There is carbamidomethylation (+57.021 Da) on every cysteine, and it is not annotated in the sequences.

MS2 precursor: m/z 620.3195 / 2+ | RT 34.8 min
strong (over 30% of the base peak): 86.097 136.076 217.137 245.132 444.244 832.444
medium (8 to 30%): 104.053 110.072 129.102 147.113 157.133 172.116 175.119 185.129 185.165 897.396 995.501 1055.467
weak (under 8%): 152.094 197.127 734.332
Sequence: MLYSTVTPAEK - 0.90
Modified residues: none
Monoisotopic mass: 1238.6217 Da
Matched intensity: 73%
Bonds covered: 4 of 10
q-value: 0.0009
From protein: Methylisocitrate lyase (prpB, A0AAD3ZYM9)
Order taken from the database: M1-L2, S4-T7, P8-E10
Marked peaks: {"y1": 147.113, "y4": 444.244, "y8": 832.444, "y9": 995.501, "b2": 245.132, "y1-H2O": 129.102, "a2": 217.137, "imm. L/I": 86.097, "imm. M": 104.053, "imm. Y": 136.076}

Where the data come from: The sample originates from Microbacterium sp. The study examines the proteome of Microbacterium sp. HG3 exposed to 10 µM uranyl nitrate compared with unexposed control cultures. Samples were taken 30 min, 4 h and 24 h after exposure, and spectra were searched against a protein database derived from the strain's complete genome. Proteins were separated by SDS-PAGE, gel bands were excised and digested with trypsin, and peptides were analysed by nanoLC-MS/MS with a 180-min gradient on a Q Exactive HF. Recorded for this sample: strain: HG3. The enzyme used for digestion was trypsin. The spectra were recorded on Q Exactive HF.